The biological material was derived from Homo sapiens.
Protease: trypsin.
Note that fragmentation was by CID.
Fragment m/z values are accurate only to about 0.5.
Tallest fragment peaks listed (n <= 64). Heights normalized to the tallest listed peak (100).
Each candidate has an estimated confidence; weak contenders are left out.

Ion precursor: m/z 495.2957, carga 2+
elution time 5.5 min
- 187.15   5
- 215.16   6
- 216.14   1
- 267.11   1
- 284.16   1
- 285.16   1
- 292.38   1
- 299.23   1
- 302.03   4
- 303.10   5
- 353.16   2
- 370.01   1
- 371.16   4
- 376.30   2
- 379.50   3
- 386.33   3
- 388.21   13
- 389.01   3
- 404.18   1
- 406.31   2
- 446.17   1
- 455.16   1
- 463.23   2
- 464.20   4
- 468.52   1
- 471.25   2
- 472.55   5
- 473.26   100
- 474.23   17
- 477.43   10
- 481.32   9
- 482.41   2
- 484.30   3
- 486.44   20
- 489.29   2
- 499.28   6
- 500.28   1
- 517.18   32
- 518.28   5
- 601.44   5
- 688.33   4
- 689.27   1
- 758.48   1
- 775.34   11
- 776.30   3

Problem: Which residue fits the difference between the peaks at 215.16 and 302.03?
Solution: The distance between the peaks is 86.87, which fits the residue mass of serine (S), 87.03.

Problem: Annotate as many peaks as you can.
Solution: y2 = 473.26; y3 = 601.44; y4 = 688.33; y5 = 775.34; y5 2+ = 388.21; b2 = 215.16; b3 = 302.03; b5 = 517.18; b4-H2O = 371.16; b5-H2O = 499.28; a2 = 187.15; parent-H2O 2+ = 486.44; y2 isotope = 474.23; b5 isotope = 518.28; y4 isotope = 689.27; y5 isotope = 776.30

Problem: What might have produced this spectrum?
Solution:
* TLSSQPK(tmt) (0.99)